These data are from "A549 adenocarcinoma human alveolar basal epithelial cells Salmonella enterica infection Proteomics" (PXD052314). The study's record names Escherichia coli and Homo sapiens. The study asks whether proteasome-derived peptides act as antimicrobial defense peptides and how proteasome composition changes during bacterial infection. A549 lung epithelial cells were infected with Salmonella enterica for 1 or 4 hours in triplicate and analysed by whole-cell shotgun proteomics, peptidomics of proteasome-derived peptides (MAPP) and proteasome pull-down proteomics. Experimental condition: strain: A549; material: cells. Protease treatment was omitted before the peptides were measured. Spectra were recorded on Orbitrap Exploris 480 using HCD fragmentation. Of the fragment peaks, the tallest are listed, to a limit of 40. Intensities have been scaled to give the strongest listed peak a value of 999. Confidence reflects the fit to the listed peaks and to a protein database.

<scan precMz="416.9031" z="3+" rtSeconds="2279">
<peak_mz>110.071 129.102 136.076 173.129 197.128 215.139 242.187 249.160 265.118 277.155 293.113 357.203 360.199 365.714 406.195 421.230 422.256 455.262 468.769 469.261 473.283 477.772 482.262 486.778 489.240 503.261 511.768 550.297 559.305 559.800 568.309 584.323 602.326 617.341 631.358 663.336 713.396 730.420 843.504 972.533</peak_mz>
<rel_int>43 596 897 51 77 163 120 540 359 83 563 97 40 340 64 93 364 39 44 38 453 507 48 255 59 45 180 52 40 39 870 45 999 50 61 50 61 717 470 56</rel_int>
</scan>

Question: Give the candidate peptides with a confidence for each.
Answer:
- LYELKEGRQI (very high, 99%)

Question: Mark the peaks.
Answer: 473.283 -> y4 | 602.326 -> y5 | 730.420 -> y6 | 365.714 -> y6(2+) | 843.504 -> y7 | 422.256 -> y7(2+) | 486.778 -> y8(2+) | 568.309 -> y9(2+) | 277.155 -> b2 | 406.195 -> b3 | 559.305 -> b9(2+) | 713.396 -> y6-NH3 | 357.203 -> y6-NH3(2+) | 477.772 -> y8-H2O(2+) | 559.800 -> y9-NH3(2+) | 550.297 -> b9-H2O(2+) | 249.160 -> a2 | 242.187 -> internal LK | 265.118 -> internal YE-CO | 293.113 -> internal YE | 136.076 -> Imm-Y

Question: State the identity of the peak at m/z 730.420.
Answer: Identity of m/z 730.420: y6 - the last 6 residues (KEGRQI), charge 1+.

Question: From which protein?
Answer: Proteasome subunit beta type-3 (PSMB3, P49720, Homo sapiens), residues 73 to 82.

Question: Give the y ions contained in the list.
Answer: y4, y5, y6, y7, y8 and y9.

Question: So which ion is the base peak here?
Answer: m/z 602.326 is labelled y5, which refers to the last 5 residues (EGRQI), charge 1+.